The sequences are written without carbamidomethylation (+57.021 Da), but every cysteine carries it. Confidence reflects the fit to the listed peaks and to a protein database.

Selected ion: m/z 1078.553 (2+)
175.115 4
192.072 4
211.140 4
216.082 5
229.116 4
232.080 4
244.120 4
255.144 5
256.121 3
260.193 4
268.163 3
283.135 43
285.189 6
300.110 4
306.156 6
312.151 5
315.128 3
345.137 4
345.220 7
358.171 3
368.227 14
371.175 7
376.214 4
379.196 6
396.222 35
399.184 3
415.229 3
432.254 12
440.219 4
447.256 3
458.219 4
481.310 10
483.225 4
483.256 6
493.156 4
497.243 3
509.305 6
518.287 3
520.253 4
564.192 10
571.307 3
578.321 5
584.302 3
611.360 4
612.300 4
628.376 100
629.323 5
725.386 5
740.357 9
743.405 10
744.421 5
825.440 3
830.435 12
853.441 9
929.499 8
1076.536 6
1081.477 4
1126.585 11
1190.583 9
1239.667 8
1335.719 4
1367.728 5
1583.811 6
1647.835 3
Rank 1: LPGQLSEQINM(ox)VSDPVSGLR [very high]
Molecular formula: C91H154N26O32S
Calculated monoisotopic mass: 2155.0943 Da
Explained intensity: 63%
Bond coverage: 15 of 19
Protein: Tail tubular protein B (gp34, A9J7C0)
Protein's organism: Pseudomonas phage
Observed mass: 2155.091 Da
Residues whose order the peaks leave open: L1-P2, S6-E7, P15-V16, G18-L19
Marked peaks: 175.115 y1; 211.140 b2; 268.163 b3; 345.137 internal SEQ; 345.220 y3; 368.227 a4; 379.196 b4-NH3; 396.222 b4; 399.184 internal VSDP; 415.229 y4-NH3; 432.254 y4; 458.219 internal QLSE; 481.310 a5; 483.256 internal PGQLS; 509.305 b5; 578.321 b6-H2O; 611.360 y6-NH3; 612.300 internal PGQLSE; 628.376 y6; 725.386 b7; 743.405 y7; 825.440 a8; 830.435 y8; 853.441 b8; 929.499 y9; 1076.536 y10; 1126.585 y11-CH4SO; 1190.583 y11; 1239.667 y12-CH4SO; 1367.728 y13-CH4SO

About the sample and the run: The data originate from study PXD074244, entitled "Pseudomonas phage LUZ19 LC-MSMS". The material is from Pseudomonas phage LUZ19. The sample was digested using trypsin. Instrument: impact II.